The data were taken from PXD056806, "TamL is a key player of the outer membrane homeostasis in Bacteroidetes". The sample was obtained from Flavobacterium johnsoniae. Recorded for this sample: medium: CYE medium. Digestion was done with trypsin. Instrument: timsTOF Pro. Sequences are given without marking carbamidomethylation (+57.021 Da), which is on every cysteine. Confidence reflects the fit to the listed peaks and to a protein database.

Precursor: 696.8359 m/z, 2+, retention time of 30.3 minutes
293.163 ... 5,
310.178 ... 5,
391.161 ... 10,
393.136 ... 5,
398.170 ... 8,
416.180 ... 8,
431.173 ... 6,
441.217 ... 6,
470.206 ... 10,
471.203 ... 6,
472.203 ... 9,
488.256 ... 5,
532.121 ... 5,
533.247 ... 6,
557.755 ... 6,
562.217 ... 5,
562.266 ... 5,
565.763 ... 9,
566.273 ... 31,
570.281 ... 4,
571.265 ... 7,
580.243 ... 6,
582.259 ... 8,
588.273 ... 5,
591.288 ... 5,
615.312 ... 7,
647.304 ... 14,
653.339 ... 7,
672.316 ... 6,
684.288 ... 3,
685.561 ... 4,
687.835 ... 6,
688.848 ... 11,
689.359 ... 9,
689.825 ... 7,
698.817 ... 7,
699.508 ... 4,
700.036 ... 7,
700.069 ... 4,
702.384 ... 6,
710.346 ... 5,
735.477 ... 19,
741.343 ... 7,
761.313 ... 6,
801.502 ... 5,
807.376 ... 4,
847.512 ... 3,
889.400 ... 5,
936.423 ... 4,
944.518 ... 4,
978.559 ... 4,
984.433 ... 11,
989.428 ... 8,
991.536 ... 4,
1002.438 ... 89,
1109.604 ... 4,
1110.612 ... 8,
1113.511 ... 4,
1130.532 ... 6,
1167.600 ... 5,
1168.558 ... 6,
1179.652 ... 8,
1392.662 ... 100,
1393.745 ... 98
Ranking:
1. VYKDFGNVCYK: 99%
Calculated monoisotopic mass: 1391.6544 Da; Explained intensity: 41%; Bond coverage: 7 of 10; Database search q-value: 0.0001; Protein: Tetratricopeptide TPR_2 repeat protein (Fjoh_2787, A5FG56); Protein positions: 247-257; Precursor neutral mass: 1391.657 Da
Peak labels: 1392.662 (parent), 1002.438 (y8), 647.304 (y10++), 984.433 (y8-H2O), 470.206 (y3), 565.763 (y9++), 653.339 (b5), 431.173 (int. GNVC), 533.247 (b9-H2O++), 1130.532 (y9), 687.835 (parent-H2O++), 710.346 (b6), 310.178 (y2), 488.256 (b4-H2O), 1113.511 (y9-NH3), 807.376 (b7-NH3)